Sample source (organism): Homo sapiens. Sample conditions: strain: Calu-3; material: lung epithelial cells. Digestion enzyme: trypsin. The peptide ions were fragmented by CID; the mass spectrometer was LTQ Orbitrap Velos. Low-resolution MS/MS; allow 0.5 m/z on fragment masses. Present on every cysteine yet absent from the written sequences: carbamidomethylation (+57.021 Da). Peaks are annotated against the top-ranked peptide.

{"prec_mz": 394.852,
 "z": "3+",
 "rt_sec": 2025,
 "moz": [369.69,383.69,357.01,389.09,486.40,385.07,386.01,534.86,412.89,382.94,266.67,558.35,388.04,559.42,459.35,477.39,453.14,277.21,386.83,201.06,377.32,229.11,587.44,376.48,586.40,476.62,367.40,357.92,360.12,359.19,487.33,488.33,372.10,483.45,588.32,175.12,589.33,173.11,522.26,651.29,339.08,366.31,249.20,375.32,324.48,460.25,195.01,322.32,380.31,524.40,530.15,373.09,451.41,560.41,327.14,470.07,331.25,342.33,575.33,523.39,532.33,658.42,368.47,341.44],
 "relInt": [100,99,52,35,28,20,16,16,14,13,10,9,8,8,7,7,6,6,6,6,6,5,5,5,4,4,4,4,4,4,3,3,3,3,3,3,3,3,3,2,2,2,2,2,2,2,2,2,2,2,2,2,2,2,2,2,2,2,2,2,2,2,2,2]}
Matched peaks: [(175.12, "y1"), (266.67, "y4++"), (357.01, "y8+++"), (359.19, "b3"), (389.09, "parent-H2O+++"), (412.89, "y6++"), (486.40, "y7++"), (522.26, "b4"), (534.86, "y8++"), (651.29, "b5")]
Suggested sequence: NPFYEYGHR
Estimated confidence: 99%
Modified residues: none
Formula: C55H71N15O15
Explained intensity: 28%
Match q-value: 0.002
Species: Homo sapiens
Precursor neutral mass: 1181.534 Da
Cleavage: one end was not made by the enzyme